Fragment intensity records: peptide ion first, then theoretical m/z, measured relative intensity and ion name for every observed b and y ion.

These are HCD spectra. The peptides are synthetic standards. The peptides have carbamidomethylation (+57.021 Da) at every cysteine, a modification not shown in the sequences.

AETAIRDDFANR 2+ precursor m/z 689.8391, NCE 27
> 175.119  25% (y1)
> 201.087  9% (b2)
> 302.135  4% (b3)
> 373.172  6% (b4)
> 507.267  100% (y4)
> 539.275  4% (y9²⁺)
> 589.799  94% (y10²⁺)
> 622.294  30% (y5)
> 642.357  4% (b6)
> 737.321  16% (y6)
> 757.384  27% (b7)
> 872.411  88% (b8)
> 1019.479  4% (b9)
> 1090.516  10% (b10)
> 1204.559  21% (b11)

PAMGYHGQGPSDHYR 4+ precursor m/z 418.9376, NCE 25
> 169.097  24% (b2)
> 175.119  6% (y1)
> 238.124  21% (y3²⁺)
> 295.638  3% (y4²⁺)
> 329.144  12% (b6²⁺)
> 338.182  24% (y2)
> 357.655  6% (b7²⁺)
> 385.176  24% (y10³⁺)
> 387.680  12% (y6²⁺)
> 416.191  26% (y7²⁺)
> 439.530  6% (y11³⁺)
> 450.195  12% (b9²⁺)
> 458.538  29% (y12³⁺)
> 475.241  18% (y3)
> 500.210  3% (b14³⁺)
> 502.218  94% (y13³⁺)
> 508.731  35% (y9²⁺)
> 520.222  21% (b5)
> 525.897  100% (y14³⁺)
> 577.260  24% (y10²⁺)
> 590.268  9% (y4)
> 599.751  9% (b12²⁺)
> 658.792  6% (y11²⁺)
> 677.300  15% (y5)
> 687.303  62% (y12²⁺)
> 752.823  12% (y13²⁺)
> 774.353  6% (y6)
> 831.374  15% (y7)
> 899.383  3% (b9)
> 1016.454  6% (y9)

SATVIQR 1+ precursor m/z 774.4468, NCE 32
> 159.076  4% (b2)
> 175.119  100% (y1)
> 260.124  56% (b3)
> 303.178  19% (y2)
> 359.193  89% (b4)
> 416.262  15% (y3)
> 472.277  29% (b5)
> 515.330  7% (y4)
> 600.335  4% (b6)
> 616.378  6% (y5)

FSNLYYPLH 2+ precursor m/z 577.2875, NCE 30
> 156.077  43% (y1)
> 235.108  15% (b2)
> 269.161  6% (y2)
> 349.151  27% (b3)
> 366.214  100% (y3)
> 403.216  1% (y6²⁺)
> 462.235  7% (b4)
> 529.277  45% (y4)
> 625.298  2% (b5)
> 692.340  36% (y5)
> 805.424  12% (y6)
> 919.467  11% (y7)
> 1006.499  10% (y8)

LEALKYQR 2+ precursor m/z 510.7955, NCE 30
> 175.119  16% (y1)
> 243.134  75% (b2)
> 297.672  15% (y4²⁺)
> 303.178  10% (y2)
> 314.171  70% (b3)
> 354.214  15% (y5²⁺)
> 389.732  93% (y6²⁺)
> 427.255  5% (b4)
> 454.253  54% (y7²⁺)
> 466.241  73% (y3)
> 555.350  2% (b5)
> 594.336  96% (y4)
> 707.420  51% (y5)
> 718.413  4% (b6)
> 778.457  100% (y6)
> 846.472  2% (b7)
> 907.500  20% (y7)